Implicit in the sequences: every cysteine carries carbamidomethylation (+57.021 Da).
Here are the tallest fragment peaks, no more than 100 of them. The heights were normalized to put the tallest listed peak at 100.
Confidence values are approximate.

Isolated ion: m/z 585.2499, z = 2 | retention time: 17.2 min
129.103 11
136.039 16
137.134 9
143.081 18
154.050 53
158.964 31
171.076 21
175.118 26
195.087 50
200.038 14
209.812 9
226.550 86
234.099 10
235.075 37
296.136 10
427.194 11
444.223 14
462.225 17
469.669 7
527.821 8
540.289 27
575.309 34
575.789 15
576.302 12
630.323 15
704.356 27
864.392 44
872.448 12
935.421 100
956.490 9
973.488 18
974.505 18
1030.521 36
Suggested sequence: SM[Oxidation]ACELGTER
Match probability: 0.99
Modified residues: oxidation on M2
Matched intensity: 39%
Bond coverage: 6 of 9
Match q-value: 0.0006
Precursor neutral mass: 1168.485 Da
Ions assigned:
171.076 b2-CH4SO
175.118 y1
235.075 b2
444.223 y4-H2O
462.225 y4
575.309 y5
704.356 y6
864.392 y7
935.421 y8
Probable co-eluting peptide: HGTLESVGPDR, 2+, precursor 584.29. Ions: b2 195.087, b3 296.136, y6 630.323, y8 872.448, y9 973.488

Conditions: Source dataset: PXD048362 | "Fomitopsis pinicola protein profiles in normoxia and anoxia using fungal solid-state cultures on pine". In terms of species, the sample is from Fomitopsis pinicola. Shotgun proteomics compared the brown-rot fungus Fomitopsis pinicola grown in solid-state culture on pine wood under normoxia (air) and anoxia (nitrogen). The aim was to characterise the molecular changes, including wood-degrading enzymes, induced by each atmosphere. For digestion, trypsin was used. The instrument used was Orbitrap Exploris 480.